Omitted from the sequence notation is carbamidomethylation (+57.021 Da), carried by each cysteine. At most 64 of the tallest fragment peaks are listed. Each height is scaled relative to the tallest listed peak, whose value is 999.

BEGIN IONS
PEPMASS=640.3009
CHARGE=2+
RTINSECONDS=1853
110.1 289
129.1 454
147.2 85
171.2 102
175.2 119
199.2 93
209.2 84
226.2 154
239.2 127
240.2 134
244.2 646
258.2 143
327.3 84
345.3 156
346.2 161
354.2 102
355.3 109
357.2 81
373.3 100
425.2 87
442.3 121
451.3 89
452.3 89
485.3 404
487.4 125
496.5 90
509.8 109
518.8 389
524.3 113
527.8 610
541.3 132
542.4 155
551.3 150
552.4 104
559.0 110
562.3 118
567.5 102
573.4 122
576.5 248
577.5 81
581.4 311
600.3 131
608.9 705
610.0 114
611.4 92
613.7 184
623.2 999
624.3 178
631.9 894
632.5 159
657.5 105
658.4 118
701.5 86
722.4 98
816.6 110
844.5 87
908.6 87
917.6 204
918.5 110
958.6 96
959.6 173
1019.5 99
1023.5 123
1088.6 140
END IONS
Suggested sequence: KEDADAVASAM[+15.9949]R
Est. probability: 0.98
Modifications: oxidation on M11 | Calculated mass: 1278.5874 Da | Precursor mass error: -0.1 ppm | Share of listed intensity explained: 11% | Bonds covered: 6 of 11 | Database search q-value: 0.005 | Residues the ladder does not order: A4-V7, A8-A10
Matched peaks:
* 576.5 = y11++
* 345.3 = a3
* 551.3 = y5
* 258.2 = b2
* 240.2 = b2-H2O
* 541.3 = b5-H2O
* 175.2 = y1
* 355.3 = b3-H2O
* 373.3 = b3
* 958.6 = b10

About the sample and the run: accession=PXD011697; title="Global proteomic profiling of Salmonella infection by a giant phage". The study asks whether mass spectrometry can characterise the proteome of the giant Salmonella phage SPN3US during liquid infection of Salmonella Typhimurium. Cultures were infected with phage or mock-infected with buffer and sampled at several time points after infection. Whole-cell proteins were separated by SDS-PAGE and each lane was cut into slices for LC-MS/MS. Experimental condition: organism: Salmonella enterica serovar Typhimurium; material: cells; medium: M9CA medium with glucose. Digest: trypsin. Instrument: Orbitrap Fusion Lumos. Fragments were measured at unit resolution, so match them within 0.5 m/z.